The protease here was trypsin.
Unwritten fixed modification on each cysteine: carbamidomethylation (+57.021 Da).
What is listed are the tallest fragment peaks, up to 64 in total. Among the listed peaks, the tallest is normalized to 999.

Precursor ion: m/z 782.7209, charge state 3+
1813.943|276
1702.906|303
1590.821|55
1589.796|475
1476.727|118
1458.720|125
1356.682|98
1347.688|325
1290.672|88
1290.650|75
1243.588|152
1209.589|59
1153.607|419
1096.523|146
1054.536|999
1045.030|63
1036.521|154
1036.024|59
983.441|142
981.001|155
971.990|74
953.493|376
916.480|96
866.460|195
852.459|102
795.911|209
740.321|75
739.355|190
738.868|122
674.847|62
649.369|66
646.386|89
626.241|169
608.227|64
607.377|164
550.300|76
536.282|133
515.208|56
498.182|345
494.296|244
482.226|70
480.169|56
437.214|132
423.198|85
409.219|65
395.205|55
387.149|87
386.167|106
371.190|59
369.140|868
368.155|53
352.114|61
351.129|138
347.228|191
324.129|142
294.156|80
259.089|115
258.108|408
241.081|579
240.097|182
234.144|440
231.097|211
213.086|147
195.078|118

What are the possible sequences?
EEQEQIIEGHVTSGSDIFISK
Match confidence: 99%
Close rivals: none

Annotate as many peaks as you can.
1054.54 y10, 369.14 b3-H2O, 241.08 b2-H2O, 234.14 y2, 1153.61 y11, 258.11 internal EQ, 953.49 y9, 498.18 b4-H2O, 1347.69 y13, 1702.91 y16, 1813.94 y17-NH3, 494.30 y4, 231.10 a2, 866.46 y8, 347.23 y3, 240.10 internal EQ-H2O, 626.24 b5-H2O, 607.38 y5, 1036.52 y10-H2O, 324.13 internal EGH, 437.21 internal IEGH, 1458.72 y14-H2O, 738.87 y14++, 1476.73 y14, 259.09 b2, 386.17 internal QEQ, 1290.67 y12, 387.15 b3, 423.20 internal EGHV, 294.16 internal GHV, 971.99 y18-NH3++, 371.19 internal EQI, 1036.02 y19-NH3++, 515.21 internal EQEQ, 395.21 internal GHVT, 368.16 internal QEQ-H2O

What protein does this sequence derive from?
D-3-phosphoglycerate dehydrogenase (SMACR_03452, A0A8S8ZXM4), residues 512 to 532.